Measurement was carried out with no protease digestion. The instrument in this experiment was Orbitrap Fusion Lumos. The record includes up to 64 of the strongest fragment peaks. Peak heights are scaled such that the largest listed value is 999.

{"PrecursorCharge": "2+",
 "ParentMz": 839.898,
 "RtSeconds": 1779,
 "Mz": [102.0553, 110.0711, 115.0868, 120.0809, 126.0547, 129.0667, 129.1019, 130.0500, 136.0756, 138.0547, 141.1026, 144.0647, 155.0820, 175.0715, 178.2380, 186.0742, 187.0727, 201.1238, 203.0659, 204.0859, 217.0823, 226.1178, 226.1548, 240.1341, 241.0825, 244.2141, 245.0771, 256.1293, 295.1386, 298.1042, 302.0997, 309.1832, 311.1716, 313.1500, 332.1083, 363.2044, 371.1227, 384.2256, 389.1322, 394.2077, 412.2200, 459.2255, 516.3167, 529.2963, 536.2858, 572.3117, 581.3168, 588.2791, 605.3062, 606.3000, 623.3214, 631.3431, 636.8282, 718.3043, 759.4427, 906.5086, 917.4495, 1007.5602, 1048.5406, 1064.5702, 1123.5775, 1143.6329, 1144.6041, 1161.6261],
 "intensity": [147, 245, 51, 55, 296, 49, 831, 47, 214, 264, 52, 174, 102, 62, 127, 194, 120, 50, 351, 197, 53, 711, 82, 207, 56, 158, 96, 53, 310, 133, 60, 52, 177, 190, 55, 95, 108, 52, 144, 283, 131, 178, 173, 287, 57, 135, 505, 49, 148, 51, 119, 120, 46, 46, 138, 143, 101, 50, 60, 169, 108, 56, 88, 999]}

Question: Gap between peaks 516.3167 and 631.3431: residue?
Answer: The residue matching the gap of 115.0264 is aspartate (D), residue mass 115.0269.

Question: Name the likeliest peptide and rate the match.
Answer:
1. SDEGEPGTFKDRDIL (high, 99%)

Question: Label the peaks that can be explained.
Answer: 516.3167 y4+; 631.3431 y5+; 759.4427 y6+; 906.5086 y7+; 1007.5602 y8+; 1064.5702 y9+; 1161.6261 y10+; 581.3168 y10++; 203.0659 b2+; 332.1083 b3+; 389.1322 b4+; 1143.6329 y10-H2O+; 1144.6041 y10-NH3+; 572.3117 y10-H2O++; 636.8282 y11-H2O++; 371.1227 b4-H2O+; 175.0715 a2+; 256.1293 PGT internal; 302.0997 DEG internal; 102.0553 Imm-E; 120.0809 Imm-F